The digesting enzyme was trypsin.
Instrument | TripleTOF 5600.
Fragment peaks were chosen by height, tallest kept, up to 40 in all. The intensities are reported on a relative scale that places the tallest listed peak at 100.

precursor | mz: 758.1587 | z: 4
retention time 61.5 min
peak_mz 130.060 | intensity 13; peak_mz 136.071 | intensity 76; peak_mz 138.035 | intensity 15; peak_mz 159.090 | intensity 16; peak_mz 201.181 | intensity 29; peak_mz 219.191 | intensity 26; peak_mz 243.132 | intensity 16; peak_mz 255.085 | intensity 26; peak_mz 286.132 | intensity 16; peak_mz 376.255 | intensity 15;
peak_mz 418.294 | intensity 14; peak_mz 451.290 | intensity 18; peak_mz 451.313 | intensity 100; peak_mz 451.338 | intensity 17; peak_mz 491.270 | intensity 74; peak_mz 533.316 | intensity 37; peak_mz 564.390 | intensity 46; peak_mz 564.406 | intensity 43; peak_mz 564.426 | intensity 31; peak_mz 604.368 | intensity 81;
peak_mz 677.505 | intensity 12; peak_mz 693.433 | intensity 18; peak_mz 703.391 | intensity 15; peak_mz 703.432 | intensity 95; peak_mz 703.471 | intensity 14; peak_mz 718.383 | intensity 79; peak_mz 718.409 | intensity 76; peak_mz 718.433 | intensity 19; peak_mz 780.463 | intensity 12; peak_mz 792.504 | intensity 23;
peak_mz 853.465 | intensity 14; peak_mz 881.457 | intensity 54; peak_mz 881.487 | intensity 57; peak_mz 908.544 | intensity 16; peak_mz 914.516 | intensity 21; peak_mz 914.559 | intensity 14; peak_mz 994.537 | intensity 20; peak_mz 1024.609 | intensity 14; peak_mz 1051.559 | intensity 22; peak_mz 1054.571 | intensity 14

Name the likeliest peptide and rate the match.
[+304.2054]-IDAVPNWTVDGIIEYMQSEIK[+304.2054]
Confidence: near certain

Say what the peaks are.
Imm-W: 159.09
b1: 418.29
y1: 451.31
b2: 533.32
y2: 564.41
b3: 604.37
y3: 693.43
b4: 703.43
y4: 780.46
y5: 908.54
b6: 914.52